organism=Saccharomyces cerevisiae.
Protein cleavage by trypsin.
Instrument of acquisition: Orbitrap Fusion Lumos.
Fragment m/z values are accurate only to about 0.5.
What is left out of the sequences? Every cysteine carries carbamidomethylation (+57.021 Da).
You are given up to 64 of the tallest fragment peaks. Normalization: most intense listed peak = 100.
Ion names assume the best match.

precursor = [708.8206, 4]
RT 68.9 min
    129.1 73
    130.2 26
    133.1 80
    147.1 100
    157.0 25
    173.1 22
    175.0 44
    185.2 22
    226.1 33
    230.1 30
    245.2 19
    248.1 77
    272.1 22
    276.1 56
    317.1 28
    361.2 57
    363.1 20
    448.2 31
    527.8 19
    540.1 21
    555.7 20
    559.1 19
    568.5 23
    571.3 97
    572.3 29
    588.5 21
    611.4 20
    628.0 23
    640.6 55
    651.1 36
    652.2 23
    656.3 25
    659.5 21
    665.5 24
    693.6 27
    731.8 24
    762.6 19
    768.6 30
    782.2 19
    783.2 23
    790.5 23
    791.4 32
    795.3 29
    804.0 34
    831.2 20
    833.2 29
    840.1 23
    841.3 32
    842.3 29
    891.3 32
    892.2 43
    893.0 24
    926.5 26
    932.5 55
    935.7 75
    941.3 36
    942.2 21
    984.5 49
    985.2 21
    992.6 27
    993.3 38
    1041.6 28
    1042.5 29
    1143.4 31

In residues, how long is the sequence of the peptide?
25 residues.

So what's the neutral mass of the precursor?
2831.253 Da [(m/z − 1.00728) × 4].

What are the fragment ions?
| m/z | ion |
|---|---|
| 147.1 | y1+ |
| 248.1 | y2+ |
| 361.2 | y3+ |
| 571.3 | y5+ |
| 840.1 | y14++ |
| 941.3 | y16++ |
| 984.5 | y17++ |
| 1041.6 | y18++ |
| 795.3 | y21+++ |
| 175.0 | b2+ |
| 129.1 | y1-H2O+ |
| 892.2 | y16-H3PO4++ |
| 935.7 | y17-H3PO4++ |
| 992.6 | y18-H3PO4++ |
| 157.0 | b2-H2O+ |
| 317.1 | b3-H2O+ |
| 762.6 | y13-H3PO4++ or y21-H3PO4+++ |
| 572.3 | y5+ M+1 |

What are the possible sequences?
#1 SSCDGDENSTTGERLENNKS(ph)PILTK (prob. 95%)

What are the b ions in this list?
b2.

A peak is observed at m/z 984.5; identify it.
That's y17++ at m/z 984.5, in other words the last 17 residues (STTGERLENNKSPILTK), charge 2+.